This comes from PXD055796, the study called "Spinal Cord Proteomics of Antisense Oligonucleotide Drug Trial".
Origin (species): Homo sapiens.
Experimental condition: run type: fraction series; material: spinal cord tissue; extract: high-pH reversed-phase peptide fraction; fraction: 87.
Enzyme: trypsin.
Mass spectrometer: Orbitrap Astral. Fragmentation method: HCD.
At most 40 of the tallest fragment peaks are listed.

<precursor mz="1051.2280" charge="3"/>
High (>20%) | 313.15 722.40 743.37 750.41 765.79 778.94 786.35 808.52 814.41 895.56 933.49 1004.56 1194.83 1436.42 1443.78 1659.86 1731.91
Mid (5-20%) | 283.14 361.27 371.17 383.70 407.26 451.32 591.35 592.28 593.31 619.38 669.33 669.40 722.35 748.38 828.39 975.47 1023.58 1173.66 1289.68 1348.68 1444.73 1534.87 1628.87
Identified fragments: 451.32 y1 +K[TMTpro], 808.52 y4 +PIF, 895.56 y5 +S, 1443.78 y10, 722.40 y10^2, 778.94 y11^2 +L, 743.37 b3 +[TMTpro]-M[Oxidation]QY, 814.41 b4 +A, 1004.56 y15-H2O^2, 750.41 b4-CH4SO, 1289.68 b9-CH4SO, 283.14 internal APN, 313.15 internal PNT
Leading candidate: [TMTpro]-M[Oxidation]QYAPNTQVEILPQGHESPIFK[TMTpro] (90%)
Mods: a TMTpro tag on the N-terminus, oxidation on M1 and a TMTpro tag on K22
Chemical formula: C130[13C]14H225N31[15N]4O41S
Monoisotopic mass: 3150.6669 Da
Mass error: -1.5 ppm
Bonds covered: 7 of 21
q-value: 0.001
Protein: Macrophage-capping protein (CAPG, P40121)
Observed mass: 3150.662 Da
Order not fixed by the main ion series: M1-Y3, P5-I11, P13-E17, P19-F21